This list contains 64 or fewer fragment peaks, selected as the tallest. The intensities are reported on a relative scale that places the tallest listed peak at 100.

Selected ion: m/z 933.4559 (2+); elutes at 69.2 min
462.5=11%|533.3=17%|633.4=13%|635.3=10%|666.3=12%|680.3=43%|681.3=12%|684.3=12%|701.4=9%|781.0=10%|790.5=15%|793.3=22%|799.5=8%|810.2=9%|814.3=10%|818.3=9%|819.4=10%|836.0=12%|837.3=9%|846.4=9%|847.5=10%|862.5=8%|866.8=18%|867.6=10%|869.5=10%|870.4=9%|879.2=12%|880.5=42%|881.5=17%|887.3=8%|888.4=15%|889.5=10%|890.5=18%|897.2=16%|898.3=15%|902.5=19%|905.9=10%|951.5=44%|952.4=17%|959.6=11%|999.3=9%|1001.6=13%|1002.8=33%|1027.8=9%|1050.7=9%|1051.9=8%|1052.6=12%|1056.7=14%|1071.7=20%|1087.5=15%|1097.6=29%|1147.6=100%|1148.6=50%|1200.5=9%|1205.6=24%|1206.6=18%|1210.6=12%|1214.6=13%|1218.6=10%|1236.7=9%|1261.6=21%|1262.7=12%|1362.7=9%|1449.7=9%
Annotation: 533.3 (y4); 680.3 (y5); 793.3 (y6); 880.5 (y7); 951.5 (y8); 1050.7 (y9); 1147.6 (y10); 1261.6 (y11); 1362.7 (y12); 1449.7 (y13); 862.5 (y7-H2O); 681.3 (y5 isotope); 881.5 (y7 isotope); 952.4 (y8 isotope); 1148.6 (y10 isotope); 1262.7 (y11 isotope)
Top hit: GEETSTNPVASIFAWTR
Estimated confidence: near certain, 99%
Mods: none
Chemical formula: C82H124N22O28
Theoretical neutral mass: 1864.8955 Da

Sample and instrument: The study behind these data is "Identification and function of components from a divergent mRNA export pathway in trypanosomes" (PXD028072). The sample originates from Trypanosoma cruzi Dm28c. Sample conditions: strain: Dm28c; treatment: pull-down bait TcSub2. Proteins were cut into peptides with trypsin. What were the spectra measured on? LTQ Orbitrap XL ETD. Fragments were measured at unit resolution, so match them within 0.5 m/z.